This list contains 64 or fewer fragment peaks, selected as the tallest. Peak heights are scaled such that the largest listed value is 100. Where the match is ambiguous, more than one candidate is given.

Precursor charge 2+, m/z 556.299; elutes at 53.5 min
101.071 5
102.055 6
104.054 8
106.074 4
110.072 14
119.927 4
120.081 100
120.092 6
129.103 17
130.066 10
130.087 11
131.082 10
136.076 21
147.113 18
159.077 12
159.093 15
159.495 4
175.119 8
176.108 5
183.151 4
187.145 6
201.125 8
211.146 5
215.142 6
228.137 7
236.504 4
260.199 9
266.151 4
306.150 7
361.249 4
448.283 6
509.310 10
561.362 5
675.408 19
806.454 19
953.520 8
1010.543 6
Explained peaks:
  147.113 y1
  260.199 y2
  361.249 y3
  448.283 y4
  561.362 y5
  675.408 y6
  806.454 y7
  953.520 y8
  1010.543 y9
  159.077 b2
  306.150 b3
  129.103 y1-H2O
  130.087 y1-NH3
  131.082 a2
  187.145 int(TL-CO)
  201.125 int(LS)
  215.142 int(TL)
  228.137 int(NL)
  104.054 Imm-M
  120.081 Imm-F
What it could be:
1. TGFMNLSTLK	0.99
Molecular formula: C49H82N12O15S; Theoretical neutral mass: 1110.5743 Da; Matched intensity: 69%; Backbone bonds with an ion: 9 of 9; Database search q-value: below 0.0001; Protein's organism: Saccharomyces cerevisiae; Precursor neutral mass: 1110.583 Da; Order taken from the database: none

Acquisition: The sample was sourced from Saccharomyces cerevisiae. Conditions of this sample: material: mitochondria; genotype: fmp40 deletion; method: Orbitrap Exploris 480, DDA positive mode. The digestion used trypsin. Fragmentation type: HCD.